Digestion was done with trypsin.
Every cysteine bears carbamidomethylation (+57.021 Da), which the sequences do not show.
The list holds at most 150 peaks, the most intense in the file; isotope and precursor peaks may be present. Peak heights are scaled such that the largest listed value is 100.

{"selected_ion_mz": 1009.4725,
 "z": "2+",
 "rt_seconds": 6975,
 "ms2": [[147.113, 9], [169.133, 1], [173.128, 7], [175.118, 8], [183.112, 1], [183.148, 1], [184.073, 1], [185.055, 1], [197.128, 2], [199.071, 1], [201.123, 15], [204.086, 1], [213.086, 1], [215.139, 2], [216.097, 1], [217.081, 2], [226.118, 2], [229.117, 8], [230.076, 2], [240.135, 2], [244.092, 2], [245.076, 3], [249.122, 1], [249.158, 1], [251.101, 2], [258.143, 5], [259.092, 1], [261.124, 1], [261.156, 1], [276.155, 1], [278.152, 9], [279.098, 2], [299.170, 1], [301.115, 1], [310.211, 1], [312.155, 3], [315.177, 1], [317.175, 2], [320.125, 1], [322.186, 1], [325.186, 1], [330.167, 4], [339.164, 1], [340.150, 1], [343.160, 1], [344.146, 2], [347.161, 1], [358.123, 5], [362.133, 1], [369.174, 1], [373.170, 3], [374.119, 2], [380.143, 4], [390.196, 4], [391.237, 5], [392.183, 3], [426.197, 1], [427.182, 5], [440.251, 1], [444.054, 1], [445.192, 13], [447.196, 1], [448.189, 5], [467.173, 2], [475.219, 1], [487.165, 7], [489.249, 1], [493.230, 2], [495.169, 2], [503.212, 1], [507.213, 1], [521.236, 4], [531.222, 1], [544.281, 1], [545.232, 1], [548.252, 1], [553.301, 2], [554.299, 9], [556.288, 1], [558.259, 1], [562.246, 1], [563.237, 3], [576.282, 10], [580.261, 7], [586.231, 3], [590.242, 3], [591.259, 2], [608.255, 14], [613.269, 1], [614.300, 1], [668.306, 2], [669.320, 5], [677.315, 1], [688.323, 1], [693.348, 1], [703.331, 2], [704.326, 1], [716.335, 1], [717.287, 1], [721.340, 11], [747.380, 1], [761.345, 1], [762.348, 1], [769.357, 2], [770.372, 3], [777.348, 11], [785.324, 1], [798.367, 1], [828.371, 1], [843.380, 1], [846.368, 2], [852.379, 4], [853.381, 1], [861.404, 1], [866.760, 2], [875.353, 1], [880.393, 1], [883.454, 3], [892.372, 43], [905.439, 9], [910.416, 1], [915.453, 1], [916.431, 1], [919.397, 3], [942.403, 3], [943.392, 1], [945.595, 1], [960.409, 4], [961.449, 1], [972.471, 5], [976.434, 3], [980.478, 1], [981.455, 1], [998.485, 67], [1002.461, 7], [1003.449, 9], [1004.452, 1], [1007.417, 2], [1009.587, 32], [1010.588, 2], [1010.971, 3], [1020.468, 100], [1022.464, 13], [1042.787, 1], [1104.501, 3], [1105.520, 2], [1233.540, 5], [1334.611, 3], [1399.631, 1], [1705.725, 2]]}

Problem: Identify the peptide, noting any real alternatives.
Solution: SLLNDNKETSFTFMNEK (confidence 0.90)

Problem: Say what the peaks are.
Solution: 147.113 y1, 173.128 a2, 183.112 b2-H2O, 201.123 b2, 258.143 y2-H2O, 276.155 y2, 343.160 int. LND, 373.170 y3-NH3, 390.196 y3, 493.230 y8-H2O(2+), 521.236 y4, 668.306 y5, 769.357 y6, 916.431 y7, 998.485 b9-NH3, 1003.449 y8, 1004.452 y8 iso1, 1104.501 y9, 1233.540 y10

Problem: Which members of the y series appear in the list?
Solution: y1, y2, y3, y4, y5, y6, y7, y8, y9 and y10.

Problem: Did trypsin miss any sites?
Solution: Number missed: 1, directly after K7.